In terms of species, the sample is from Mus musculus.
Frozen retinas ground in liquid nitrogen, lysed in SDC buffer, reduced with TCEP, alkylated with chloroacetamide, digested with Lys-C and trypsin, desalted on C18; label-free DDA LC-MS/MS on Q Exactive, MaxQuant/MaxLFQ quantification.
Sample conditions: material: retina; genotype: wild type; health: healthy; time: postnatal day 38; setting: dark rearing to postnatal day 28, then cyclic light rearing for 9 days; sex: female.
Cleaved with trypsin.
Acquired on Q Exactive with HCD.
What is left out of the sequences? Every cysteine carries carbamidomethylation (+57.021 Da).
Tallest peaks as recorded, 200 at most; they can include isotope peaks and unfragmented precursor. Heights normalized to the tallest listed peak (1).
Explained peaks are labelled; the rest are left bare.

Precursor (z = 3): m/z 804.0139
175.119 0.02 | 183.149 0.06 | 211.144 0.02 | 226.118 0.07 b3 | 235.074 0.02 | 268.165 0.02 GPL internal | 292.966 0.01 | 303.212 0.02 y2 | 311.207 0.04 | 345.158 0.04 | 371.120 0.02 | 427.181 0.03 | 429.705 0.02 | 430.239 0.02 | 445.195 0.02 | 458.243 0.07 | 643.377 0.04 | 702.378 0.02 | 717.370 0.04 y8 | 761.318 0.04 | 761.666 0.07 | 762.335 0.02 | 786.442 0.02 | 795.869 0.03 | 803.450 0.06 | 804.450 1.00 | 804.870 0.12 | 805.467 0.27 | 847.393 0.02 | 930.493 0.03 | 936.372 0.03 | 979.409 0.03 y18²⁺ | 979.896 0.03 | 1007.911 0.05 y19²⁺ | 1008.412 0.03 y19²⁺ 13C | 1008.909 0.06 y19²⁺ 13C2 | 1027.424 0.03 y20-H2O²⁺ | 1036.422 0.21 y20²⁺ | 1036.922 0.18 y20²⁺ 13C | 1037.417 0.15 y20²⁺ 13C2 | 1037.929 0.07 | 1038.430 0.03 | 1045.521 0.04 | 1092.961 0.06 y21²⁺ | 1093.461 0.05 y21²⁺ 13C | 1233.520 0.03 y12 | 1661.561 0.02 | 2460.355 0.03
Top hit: AGPLGGSSYEEEEEEEGGGGGERK - 90%
Modified residues: none
Formula: C97H148N28O44
Monoisotopic mass: 2409.0204 Da
Mass error: -0.2 ppm
Cleavages seen: 7 of 23
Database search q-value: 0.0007
Protein: Nectin-1 (Nectin1, Q9JKF6)
Location: 427-450
Species: Mus musculus
Measured neutral mass: 2409.020 Da
Order not shown by the fragments: A1-P3, S7-E12, G17-E22, R23-K24